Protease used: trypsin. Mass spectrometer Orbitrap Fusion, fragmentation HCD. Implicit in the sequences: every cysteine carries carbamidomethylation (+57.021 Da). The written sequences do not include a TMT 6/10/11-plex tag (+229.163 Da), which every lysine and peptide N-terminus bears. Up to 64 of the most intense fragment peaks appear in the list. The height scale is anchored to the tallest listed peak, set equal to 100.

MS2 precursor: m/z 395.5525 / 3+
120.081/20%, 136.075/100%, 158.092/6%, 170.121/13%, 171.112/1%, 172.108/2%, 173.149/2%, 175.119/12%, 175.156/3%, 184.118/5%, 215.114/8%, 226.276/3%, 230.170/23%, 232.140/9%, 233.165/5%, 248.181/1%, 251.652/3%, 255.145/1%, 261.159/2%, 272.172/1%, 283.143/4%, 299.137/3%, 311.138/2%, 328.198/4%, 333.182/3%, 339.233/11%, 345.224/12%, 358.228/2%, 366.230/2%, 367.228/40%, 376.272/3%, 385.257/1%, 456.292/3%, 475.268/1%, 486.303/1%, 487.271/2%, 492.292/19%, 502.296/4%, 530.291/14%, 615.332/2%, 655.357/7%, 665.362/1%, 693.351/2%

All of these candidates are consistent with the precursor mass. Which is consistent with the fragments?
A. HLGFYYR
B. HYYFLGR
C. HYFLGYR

B: HYYFLGR. The number of matched b and y ions is 3 for A, 9 for B and 5 for C.

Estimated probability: 99%
Ion assignments: 175.119 = y1 +R, 232.140 = y2 +G, 345.224 = y3 +L, 492.292 = y4 +F, 655.357 = y5 +Y, 367.228 = b1 +H, 184.118 = b1(2+), 530.291 = b2 +Y, 693.351 = b3 +Y, 158.092 = y1-NH3, 215.114 = y2-NH3, 328.198 = y3-NH3, 475.268 = y4-NH3, 339.233 = a1, 502.296 = a2, 665.362 = a3, 171.112 = LG internal, 233.165 = FL-CO internal, 261.159 = FL internal, 283.143 = YF-CO internal, 311.138 = YF internal, 120.081 = imm F, 136.075 = imm Y, 230.170 = intact tag